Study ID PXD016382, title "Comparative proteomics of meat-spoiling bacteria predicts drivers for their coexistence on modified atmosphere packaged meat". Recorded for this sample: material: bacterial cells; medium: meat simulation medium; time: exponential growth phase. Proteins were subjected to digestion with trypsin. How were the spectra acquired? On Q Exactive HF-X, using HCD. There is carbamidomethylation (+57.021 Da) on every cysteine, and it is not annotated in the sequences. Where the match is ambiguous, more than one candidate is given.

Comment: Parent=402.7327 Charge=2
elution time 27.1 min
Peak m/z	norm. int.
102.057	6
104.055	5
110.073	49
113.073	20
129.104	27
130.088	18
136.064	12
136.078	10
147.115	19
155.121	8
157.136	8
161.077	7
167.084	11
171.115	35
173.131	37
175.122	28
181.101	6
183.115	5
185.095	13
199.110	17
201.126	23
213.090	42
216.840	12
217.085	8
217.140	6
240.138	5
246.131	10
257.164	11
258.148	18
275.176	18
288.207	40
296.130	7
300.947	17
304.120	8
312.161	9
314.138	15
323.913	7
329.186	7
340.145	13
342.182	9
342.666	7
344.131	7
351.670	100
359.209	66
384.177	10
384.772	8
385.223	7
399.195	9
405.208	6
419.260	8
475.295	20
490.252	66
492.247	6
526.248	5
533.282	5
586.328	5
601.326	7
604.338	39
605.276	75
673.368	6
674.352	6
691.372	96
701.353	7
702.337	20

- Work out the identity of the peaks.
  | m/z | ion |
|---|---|
| 147.115 | y1 +K |
| 275.176 | y2 +Q |
| 475.295 | y4 +SI |
| 604.338 | y5 +E |
| 691.372 | y6 +S |
| 201.126 | b2 +LS |
| 129.104 | y1-H2O |
| 130.088 | y1-NH3 |
| 257.164 | y2-H2O |
| 258.148 | y2-NH3 |
| 586.328 | y5-H2O |
| 673.368 | y6-H2O |
| 674.352 | y6-NH3 |
| 183.115 | b2-H2O |
| 312.161 | b3-H2O |
| 399.195 | b4-H2O |
| 173.131 | a2 |
| 304.120 | int SES |
| 329.186 | int SIQ |
| 102.057 | imm. E |

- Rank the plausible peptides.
  LSESIQK
Estimated confidence: very high
Also possible: -
Looks chimeric with: TPDMPSR [z=2] - y1 175.122, b2 199.110, b3 314.138, y3 359.209, y4 490.252, y5 605.276, y6 702.337